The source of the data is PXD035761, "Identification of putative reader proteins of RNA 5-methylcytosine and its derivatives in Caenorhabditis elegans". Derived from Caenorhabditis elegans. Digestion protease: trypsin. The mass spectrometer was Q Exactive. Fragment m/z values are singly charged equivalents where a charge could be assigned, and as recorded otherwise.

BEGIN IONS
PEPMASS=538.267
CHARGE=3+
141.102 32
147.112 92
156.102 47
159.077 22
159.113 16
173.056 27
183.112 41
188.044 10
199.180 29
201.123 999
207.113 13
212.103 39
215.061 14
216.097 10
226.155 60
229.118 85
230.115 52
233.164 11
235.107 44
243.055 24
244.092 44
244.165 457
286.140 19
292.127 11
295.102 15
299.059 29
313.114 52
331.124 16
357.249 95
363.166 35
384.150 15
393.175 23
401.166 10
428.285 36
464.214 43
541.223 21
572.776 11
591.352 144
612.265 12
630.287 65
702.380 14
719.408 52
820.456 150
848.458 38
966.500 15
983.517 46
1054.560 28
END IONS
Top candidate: DIGDASAYTQYALPK
Probability correct: 99%
Also possible: none close
Modified residues: none; Theoretical neutral mass: 1611.7781 Da; Intensity explained: 85%; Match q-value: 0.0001; Source protein: Small ribosomal subunit protein eS26 (rps-26, O45499); Taxon: Caenorhabditis elegans; Residues the ladder does not order: D1-I2, A5-S6
Ions assigned: [(147.112, "y1"), (244.165, "y2"), (357.249, "y3"), (428.285, "y4"), (591.352, "y5"), (719.408, "y6"), (820.456, "y7"), (983.517, "y8"), (1054.560, "y9"), (229.118, "b2"), (286.140, "b3"), (401.166, "b4"), (226.155, "y2-H2O"), (702.380, "y6-NH3"), (966.500, "y8-NH3"), (541.223, "b6-H2O"), (612.265, "b7-H2O"), (201.123, "a2"), (159.077, "internal-AS"), (173.056, "internal-GD"), (207.113, "internal-AY-CO"), (212.103, "internal-TQ-H2O"), (230.115, "internal-TQ"), (235.107, "internal-AY"), (244.092, "internal-GDA"), (292.127, "internal-QY"), (331.124, "internal-GDAS"), (363.166, "internal-QYA"), (393.175, "internal-YTQ"), (464.214, "internal-AYTQ")]